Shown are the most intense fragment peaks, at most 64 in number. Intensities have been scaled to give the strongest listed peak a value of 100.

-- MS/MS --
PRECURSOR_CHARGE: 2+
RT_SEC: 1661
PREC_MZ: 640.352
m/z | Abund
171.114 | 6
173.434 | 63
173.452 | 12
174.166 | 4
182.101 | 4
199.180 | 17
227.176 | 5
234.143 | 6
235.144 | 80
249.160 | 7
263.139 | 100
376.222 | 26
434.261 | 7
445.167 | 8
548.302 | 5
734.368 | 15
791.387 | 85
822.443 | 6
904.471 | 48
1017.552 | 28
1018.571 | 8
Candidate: VYLIGGENSLSK [more likely than not, 75%]; alternatively VYLIGGENSISK [less likely, 25%]
Neutral mass: 1278.689 Da
Fragment annotation (best match): 171.114 int(IG) | 199.180 int(LI-28) | 227.176 int(LI) | 234.143 y2 | 235.144 a2 | 263.139 b2 | 376.222 b3 | 434.261 y4 | 548.302 y5 | 734.368 y7 | 791.387 y8 | 904.471 y9 | 1017.552 y10

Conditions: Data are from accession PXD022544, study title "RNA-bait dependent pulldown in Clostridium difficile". Sample from Clostridioides difficile 630. Sample details: strain: 630; material: cell lysate; extract: RNA-bait pull-down eluate (streptavidin beads). The protein sample was treated with trypsin for digestion. MS2 spectra: HCD, acquired on Orbitrap Fusion.